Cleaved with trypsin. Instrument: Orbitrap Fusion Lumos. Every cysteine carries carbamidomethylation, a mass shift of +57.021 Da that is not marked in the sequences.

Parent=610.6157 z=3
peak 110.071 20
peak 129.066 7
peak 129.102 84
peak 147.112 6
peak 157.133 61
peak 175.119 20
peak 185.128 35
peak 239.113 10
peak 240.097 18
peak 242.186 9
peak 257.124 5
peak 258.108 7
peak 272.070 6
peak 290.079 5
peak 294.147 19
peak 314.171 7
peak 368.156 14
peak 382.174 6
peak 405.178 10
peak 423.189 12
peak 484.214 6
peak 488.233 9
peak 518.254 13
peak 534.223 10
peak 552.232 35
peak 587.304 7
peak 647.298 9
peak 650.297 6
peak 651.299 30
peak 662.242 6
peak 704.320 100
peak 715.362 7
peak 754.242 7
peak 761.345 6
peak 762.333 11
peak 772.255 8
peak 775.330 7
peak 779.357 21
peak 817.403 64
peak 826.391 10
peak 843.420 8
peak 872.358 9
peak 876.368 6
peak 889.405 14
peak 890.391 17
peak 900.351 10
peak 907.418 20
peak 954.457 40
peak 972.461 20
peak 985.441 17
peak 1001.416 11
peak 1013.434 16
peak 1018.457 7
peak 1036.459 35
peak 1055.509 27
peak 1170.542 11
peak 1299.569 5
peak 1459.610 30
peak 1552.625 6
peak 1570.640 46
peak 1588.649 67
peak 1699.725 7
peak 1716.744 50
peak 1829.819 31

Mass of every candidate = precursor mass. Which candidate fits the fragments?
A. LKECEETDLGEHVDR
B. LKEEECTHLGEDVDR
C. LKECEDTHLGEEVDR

C

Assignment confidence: near certain
Peak identities: 175.119 [y_1 +R], 518.254 [y_4 +EVD], 647.298 [y_5 +E], 704.320 [y_6 +G], 817.403 [y_7 +L], 954.457 [y_8 +H], 1055.509 [y_9 +T], 1170.542 [y_10 +D], 1299.569 [y_11 +E], 650.297 [y_11^2], 1459.610 [y_12 +C], 1588.649 [y_13 +E], 1716.744 [y_14 +K], 242.186 [b_2 +LK], 775.330 [b_6], 876.368 [b_7 +T], 1013.434 [b_8 +H], 1570.640 [y_13-H2O], 1699.725 [y_14-NH3], 762.333 [b_13-NH3^2], 985.441 [a_8], 1829.819 [parent], 239.113 [int. TH], 272.070 [int. EC-H2O], 290.079 [int. EC], 110.071 [immonium H]